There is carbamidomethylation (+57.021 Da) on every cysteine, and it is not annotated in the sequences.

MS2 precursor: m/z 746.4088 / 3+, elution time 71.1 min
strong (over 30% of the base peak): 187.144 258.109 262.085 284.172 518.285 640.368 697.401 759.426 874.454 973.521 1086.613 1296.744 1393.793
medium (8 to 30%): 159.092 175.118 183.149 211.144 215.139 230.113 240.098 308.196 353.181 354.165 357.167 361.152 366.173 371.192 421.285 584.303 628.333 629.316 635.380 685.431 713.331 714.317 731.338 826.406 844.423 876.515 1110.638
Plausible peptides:
1) QEIVNM[Oxidation]IPPLLVDIQPHHK [99%]
Theoretical neutral mass: 2236.2038 Da | Backbone bonds with an ion: 12 of 18 | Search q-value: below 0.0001 | Stretches of unproven order: Q1-E2, V4-N5, P9-L10, I14-Q15, P16-H17, H18-K19
Labelled peaks:
y12(2+)	697.401
y12	1393.793
y4	518.285
y11-NH3(2+)	640.368
internal-NM[Oxidation]	262.085
y7	874.454
y11	1296.744
y8	973.521
b2	258.109
y2	284.172
y6	759.426
y9	1086.613
b6-NH3	714.317
b7-H2O	826.406
b6-H2O	713.331
internal-PPLLVD	635.380
internal-IPP	308.196
b3	371.192
b6	731.338
b3-NH3	354.165
internal-IP-CO	183.149
internal-VNM[Oxidation]	361.152
a2	230.113
internal-IP	211.144
b7	844.423
b2-H2O	240.098
y5-NH3	629.316
b5	584.303
b3-H2O	353.181

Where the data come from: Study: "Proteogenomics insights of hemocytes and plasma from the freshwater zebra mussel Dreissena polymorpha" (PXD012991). In terms of species, the sample is from Dreissena polymorpha. Protein digestion was performed with trypsin. Data acquired on Q Exactive.